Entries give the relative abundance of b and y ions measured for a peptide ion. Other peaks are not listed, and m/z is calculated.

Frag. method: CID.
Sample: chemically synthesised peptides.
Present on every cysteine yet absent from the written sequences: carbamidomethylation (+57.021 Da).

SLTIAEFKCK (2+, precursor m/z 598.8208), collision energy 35
1. 201.123 / 715 [b2]
2. 302.171 / 1603 [b3]
3. 307.143 / 1444 [y2]
4. 356.178 / 53 [y5^2]
5. 391.697 / 391 [y6^2]
6. 415.255 / 258 [b4]
7. 435.238 / 845 [y3]
8. 445.753 / 32 [b8^2]
9. 448.239 / 1191 [y7^2]
10. 486.292 / 342 [b5]
11. 498.763 / 9999 [y8^2]
12. 555.305 / 881 [y9^2]
13. 582.307 / 3122 [y4]
14. 615.335 / 308 [b6]
15. 711.349 / 4174 [y5]
16. 762.403 / 246 [b7]
17. 782.387 / 8637 [y6]
18. 890.498 / 302 [b8]
19. 895.471 / 2973 [y7]
20. 996.518 / 3254 [y8]
21. 1050.529 / 788 [b9]
22. 1109.602 / 17 [y9]

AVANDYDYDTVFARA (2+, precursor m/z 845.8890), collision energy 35
1. 242.150 / 38 [b3]
2. 246.156 / 314 [y2]
3. 317.193 / 1175 [y3]
4. 356.193 / 294 [b4]
5. 390.206 / 10 [y7^2]
6. 464.262 / 9999 [y4]
7. 471.220 / 944 [b5]
8. 563.330 / 1849 [y5]
9. 610.783 / 117 [y10^2]
10. 634.283 / 787 [b6]
11. 664.378 / 2381 [y6]
12. 668.296 / 53 [y11^2]
13. 725.318 / 1124 [y12^2]
14. 749.310 / 1387 [b7]
15. 760.836 / 5029 [y13^2]
16. 779.405 / 4094 [y7]
17. 801.365 / 5927 [b14^2]
18. 810.370 / 638 [y14^2]
19. 912.373 / 867 [b8]
20. 942.468 / 3637 [y8]
21. 1027.400 / 1192 [b9]
22. 1057.495 / 6298 [y9]
23. 1128.448 / 921 [b10]
24. 1220.558 / 3762 [y10]
25. 1227.516 / 3571 [b11]
26. 1335.585 / 1831 [y11]
27. 1374.585 / 1104 [b12]
28. 1445.622 / 654 [b13]
29. 1449.628 / 1195 [y12]
30. 1520.665 / 773 [y13]

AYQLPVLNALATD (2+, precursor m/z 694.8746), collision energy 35
1. 235.092 / 1622 [y2]
2. 235.108 / 1622 [b2]
3. 306.130 / 1082 [y3]
4. 363.166 / 3481 [b3]
5. 419.214 / 655 [y4]
6. 476.250 / 4609 [b4]
7. 490.251 / 1118 [y5]
8. 573.303 / 311 [b5]
9. 604.294 / 4314 [y6]
10. 672.372 / 7240 [b6]
11. 717.378 / 1936 [y7]
12. 785.456 / 5644 [b7]
13. 816.446 / 302 [y8]
14. 899.499 / 1726 [b8]
15. 913.499 / 9999 [y9]
16. 970.536 / 1704 [b9]
17. 1026.583 / 1114 [y10]
18. 1083.620 / 3154 [b10]
19. 1154.642 / 3625 [y11]
20. 1154.657 / 3625 [b11]
21. 1255.704 / 137 [b12]

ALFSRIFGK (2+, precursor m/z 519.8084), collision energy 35
1. 147.113 / 236 [y1]
2. 185.128 / 1919 [b2]
3. 204.134 / 1438 [y2]
4. 288.169 / 431 [b5^2]
5. 332.197 / 585 [b3]
6. 344.711 / 159 [b6^2]
7. 351.203 / 2019 [y3]
8. 354.214 / 345 [y6^2]
9. 418.245 / 613 [b7^2]
10. 419.229 / 1528 [b4]
11. 427.748 / 9999 [y7^2]
12. 446.756 / 560 [b8^2]
13. 464.287 / 1074 [y4]
14. 484.290 / 4692 [y8^2]
15. 575.330 / 844 [b5]
16. 620.388 / 945 [y5]
17. 688.414 / 2121 [b6]
18. 707.420 / 3623 [y6]
19. 835.482 / 3496 [b7]
20. 854.488 / 7475 [y7]
21. 892.504 / 3159 [b8]
22. 967.572 / 86 [y8]

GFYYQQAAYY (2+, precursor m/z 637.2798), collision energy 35
1. 182.081 / 900 [y1]
2. 205.097 / 32 [b2]
3. 345.145 / 5926 [y2]
4. 368.160 / 1409 [b3]
5. 416.182 / 1369 [y3]
6. 487.219 / 2377 [y4]
7. 531.224 / 2559 [b4]
8. 615.277 / 6742 [y5]
9. 659.282 / 2182 [b5]
10. 743.336 / 2592 [y6]
11. 787.341 / 2382 [b6]
12. 858.378 / 2161 [b7]
13. 906.399 / 1036 [y7]
14. 929.415 / 7853 [b8]
15. 1069.463 / 97 [y8]
16. 1092.479 / 9999 [b9]

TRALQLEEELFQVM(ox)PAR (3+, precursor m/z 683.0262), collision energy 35
1. 246.156 / 50 [y2]
2. 258.156 / 201 [b2]
3. 295.160 / 285 [y5^2]
4. 329.193 / 268 [b3]
5. 342.214 / 100 [b6^2]
6. 343.209 / 5551 [y3]
7. 359.189 / 328 [y6^2]
8. 432.723 / 769 [y7^2]
9. 442.277 / 228 [b4]
10. 471.256 / 417 [b8^2]
11. 489.266 / 612 [y8^2]
12. 490.244 / 5488 [y4]
13. 535.777 / 1031 [b9^2]
14. 553.787 / 609 [y9^2]
15. 570.336 / 1631 [b5]
16. 589.313 / 4362 [y5]
17. 592.320 / 3335 [b10^2]
18. 618.308 / 1160 [y10^2]
19. 665.854 / 5620 [b11^2]
20. 717.371 / 2407 [y6]
21. 729.883 / 3164 [b12^2]
22. 739.371 / 256 [y12^2]
23. 779.417 / 5366 [b13^2]
24. 803.401 / 682 [y13^2]
25. 812.462 / 898 [b7]
26. 852.935 / 9999 [b14^2]
27. 859.943 / 320 [y14^2]
28. 864.440 / 2661 [y7]
29. 895.461 / 247 [y15^2]
30. 901.461 / 163 [b15^2]
31. 936.980 / 2286 [b16^2]
32. 941.505 / 455 [b8]
33. 973.512 / 124 [y16^2]
34. 977.524 / 340 [y8]
35. 1070.548 / 756 [b9]
36. 1106.566 / 162 [y9]
37. 1183.632 / 940 [b10]
38. 1235.609 / 89 [y10]
39. 1330.700 / 355 [b11]
40. 1458.759 / 165 [b12]
41. 1557.827 / 32 [b13]

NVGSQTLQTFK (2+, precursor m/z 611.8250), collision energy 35
1. 214.119 / 1333 [b2]
2. 271.140 / 206 [b3]
3. 294.181 / 282 [y2]
4. 358.172 / 303 [b4]
5. 369.213 / 4 [y6^2]
6. 395.229 / 1443 [y3]
7. 433.243 / 59 [y7^2]
8. 476.759 / 41 [y8^2]
9. 486.231 / 289 [b5]
10. 505.269 / 353 [y9^2]
11. 523.287 / 1367 [y4]
12. 554.803 / 1216 [y10^2]
13. 587.278 / 283 [b6]
14. 636.372 / 748 [y5]
15. 700.362 / 438 [b7]
16. 737.419 / 1360 [y6]
17. 828.421 / 666 [b8]
18. 865.478 / 987 [y7]
19. 929.469 / 233 [b9]
20. 952.510 / 1037 [y8]
21. 1009.531 / 9999 [y9]
22. 1076.537 / 447 [b10]
23. 1108.600 / 8 [y10]